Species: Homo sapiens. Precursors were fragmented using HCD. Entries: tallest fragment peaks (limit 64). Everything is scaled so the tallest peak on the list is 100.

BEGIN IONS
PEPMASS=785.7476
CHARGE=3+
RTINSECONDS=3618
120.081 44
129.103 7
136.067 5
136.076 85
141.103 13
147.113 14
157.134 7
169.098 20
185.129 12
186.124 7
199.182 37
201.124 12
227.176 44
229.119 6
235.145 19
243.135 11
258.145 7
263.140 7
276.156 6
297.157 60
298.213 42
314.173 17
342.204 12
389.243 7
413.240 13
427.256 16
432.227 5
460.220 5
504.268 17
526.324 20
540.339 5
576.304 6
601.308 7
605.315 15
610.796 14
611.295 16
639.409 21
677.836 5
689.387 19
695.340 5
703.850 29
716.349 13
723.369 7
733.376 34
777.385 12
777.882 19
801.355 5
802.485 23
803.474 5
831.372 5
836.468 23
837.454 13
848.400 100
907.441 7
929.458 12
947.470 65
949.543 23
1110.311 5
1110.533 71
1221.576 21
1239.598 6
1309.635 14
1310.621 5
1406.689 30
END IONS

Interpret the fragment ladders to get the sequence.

For precursor m/z 785.7476 and charge 3+: neutral mass 2354.221 Da.

The y ladder begins at 19.018 (water plus a proton) and is read from the C-terminus:
y1 147.113: +128.095 = K
y2 276.156: +129.043 = E
y3 389.243: +113.087 = L/I
y4 504.268: +115.025 = D
y5 605.315: +101.047 = T
y6 733.376: +128.061 = Q
y7 848.400: +115.024 = D
y8 947.470: +99.070 = V
y9 1110.533: +163.063 = Y
y11 1309.635: +199.102 = maybe A + Q; order not shown
y12 1406.689: +97.054 = P
Difference between MH+ and the last y ion: 948.54 = a gap, not read here

b ladder from the N-terminus, baseline proton = 1.007:
b2 227.176: +226.169 = possibly L/I + L/I
b3 298.213: +71.037 = A
b5 540.339: +242.126 = maybe E + L/I, or K + N; order not shown
b6 639.409: +99.070 = V
b8 949.543: +310.134 = maybe F + Y; order not shown

Putting the steps together: <gap 226.169>A<gap 242.126>V<gap 310.134>P<gap 199.102>YVDQTDLEK. This is not a full sequence. L = Leu or Ile.

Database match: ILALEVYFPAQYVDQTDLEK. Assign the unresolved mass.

IL accounts for the 226.169 gap (calc. 226.168).
LE accounts for the 242.126 gap (calc. 242.127).
YF accounts for the 310.134 gap (calc. 310.132).
AQ accounts for the 199.102 gap (calc. 199.096).
Peptide mass: 2354.205 Da (calculated).

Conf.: 99%
Ion assignments:
imm(F)	120.081
y1-H2O	129.103
imm(Y)	136.076
PA-CO internal	141.103
y1	147.113
LA-CO internal	157.134
PA internal	169.098
LA internal	185.129
a2	199.182
EV-CO internal	201.124
b2	227.176
EV internal	229.119
VY-CO internal	235.145
LE internal	243.135
y2-H2O	258.145
VY internal	263.140
y2	276.156
PAQ internal	297.157
b3	298.213
ALE internal	314.173
LEV internal	342.204
y3	389.243
ALEV internal	413.240
LALE internal	427.256
PAQY internal	460.220
y4	504.268
b5	540.339
y5	605.315
y10-H2O^2+	610.796
y10-H2O^2+ 13C	611.295
b6	639.409
y12-NH3^2+	695.340
y12^2+	703.850
y6-NH3	716.349
y6	733.376
y13^2+	777.385
y13^2+ 13C	777.882
y7-NH3	831.372
y7	848.400
y8-H2O	929.458
y8	947.470
b8	949.543
y9	1110.533
y10-NH3	1221.576
y11	1309.635
y12	1406.689